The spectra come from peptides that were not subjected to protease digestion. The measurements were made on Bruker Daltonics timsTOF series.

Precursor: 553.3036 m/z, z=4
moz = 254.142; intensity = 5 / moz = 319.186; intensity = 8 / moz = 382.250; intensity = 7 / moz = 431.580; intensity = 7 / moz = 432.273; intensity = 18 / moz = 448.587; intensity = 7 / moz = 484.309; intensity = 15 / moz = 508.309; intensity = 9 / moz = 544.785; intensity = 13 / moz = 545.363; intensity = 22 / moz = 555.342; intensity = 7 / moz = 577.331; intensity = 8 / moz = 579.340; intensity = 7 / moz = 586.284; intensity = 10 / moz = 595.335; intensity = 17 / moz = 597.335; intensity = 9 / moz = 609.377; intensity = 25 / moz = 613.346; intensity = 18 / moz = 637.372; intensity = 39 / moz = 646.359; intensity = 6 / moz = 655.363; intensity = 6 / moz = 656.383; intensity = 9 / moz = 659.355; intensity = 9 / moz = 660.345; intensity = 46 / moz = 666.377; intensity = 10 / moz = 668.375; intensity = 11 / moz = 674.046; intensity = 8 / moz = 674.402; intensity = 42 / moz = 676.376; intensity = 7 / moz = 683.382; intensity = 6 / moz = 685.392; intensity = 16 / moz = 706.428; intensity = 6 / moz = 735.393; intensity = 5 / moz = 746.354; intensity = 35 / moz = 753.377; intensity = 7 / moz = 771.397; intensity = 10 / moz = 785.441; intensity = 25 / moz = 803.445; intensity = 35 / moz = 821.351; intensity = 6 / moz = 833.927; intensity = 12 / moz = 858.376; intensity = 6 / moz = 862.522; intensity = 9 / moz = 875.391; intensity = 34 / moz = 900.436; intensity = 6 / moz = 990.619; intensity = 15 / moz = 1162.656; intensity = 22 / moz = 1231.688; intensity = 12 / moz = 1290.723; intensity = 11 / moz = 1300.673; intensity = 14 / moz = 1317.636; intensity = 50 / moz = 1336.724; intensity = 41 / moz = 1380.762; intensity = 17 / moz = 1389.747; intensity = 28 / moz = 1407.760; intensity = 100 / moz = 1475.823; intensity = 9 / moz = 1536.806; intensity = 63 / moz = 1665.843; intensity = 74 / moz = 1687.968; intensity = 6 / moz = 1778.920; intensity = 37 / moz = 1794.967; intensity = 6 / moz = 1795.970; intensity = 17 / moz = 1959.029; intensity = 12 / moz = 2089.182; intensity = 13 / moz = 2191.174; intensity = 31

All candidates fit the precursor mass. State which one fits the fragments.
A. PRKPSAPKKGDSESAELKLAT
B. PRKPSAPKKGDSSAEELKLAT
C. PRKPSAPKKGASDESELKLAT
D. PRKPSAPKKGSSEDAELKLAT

B - PRKPSAPKKGDSSAEELKLAT.

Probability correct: 0.99
Assigned peaks: [(319.186, "b6++"), (382.250, "b3"), (432.273, "y4"), (484.309, "int(ELKL)"), (545.363, "y5"), (609.377, "a6"), (637.372, "b6"), (656.383, "y6-H2O"), (660.345, "b13-NH3++"), (674.046, "b19+++"), (674.402, "y6"), (785.441, "y7-H2O"), (803.445, "y7"), (862.522, "b8"), (990.619, "b9"), (1162.656, "b11"), (1231.688, "b12-H2O"), (1336.724, "b13"), (1389.747, "b14-H2O"), (1407.760, "b14"), (1536.806, "b15"), (1665.843, "b16"), (1778.920, "b17")]